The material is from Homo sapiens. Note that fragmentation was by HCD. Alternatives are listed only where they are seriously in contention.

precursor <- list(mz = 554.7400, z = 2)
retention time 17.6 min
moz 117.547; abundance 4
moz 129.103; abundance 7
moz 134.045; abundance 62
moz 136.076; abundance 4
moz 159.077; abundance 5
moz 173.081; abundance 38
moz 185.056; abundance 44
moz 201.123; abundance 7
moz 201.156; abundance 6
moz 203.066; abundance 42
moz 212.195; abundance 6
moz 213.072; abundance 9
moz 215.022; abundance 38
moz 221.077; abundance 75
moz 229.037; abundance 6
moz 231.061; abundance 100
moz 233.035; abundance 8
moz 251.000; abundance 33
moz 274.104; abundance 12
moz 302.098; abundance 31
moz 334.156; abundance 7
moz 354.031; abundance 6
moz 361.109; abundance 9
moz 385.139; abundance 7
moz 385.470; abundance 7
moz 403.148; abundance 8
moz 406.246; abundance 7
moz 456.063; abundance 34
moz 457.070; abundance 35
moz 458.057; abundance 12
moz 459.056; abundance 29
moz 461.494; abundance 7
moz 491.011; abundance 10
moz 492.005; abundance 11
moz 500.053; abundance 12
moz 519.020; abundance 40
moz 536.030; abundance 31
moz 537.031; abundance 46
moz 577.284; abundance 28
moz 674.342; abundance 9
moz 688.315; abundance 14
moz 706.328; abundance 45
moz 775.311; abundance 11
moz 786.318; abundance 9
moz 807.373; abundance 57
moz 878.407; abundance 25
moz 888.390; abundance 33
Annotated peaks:
- y1 +D, 134.045
- y2 +S, 221.077
- y5 +KDL, 577.284
- y6 +E, 706.328
- y7 +T, 807.373
- y8 +A, 878.407
- b2 +DD, 231.061
- b3 +A, 302.098
- b4 +T, 403.148
- b7 +EKD, 775.311
- b8 +L, 888.390
- y6-18, 688.315
- b4-18, 385.139
- a2, 203.066
- a3, 274.104
- internal LS, 201.123
Top candidate: DDATEKDLSD (0.90)
Formula: C43H69N11O23
Monoisotopic mass: 1107.4568 Da
Explained intensity: 51%
Protein: Fibroblast growth factor receptor 2 (FGFR2, P21802)
Order not fixed by the main ion series: K6-D7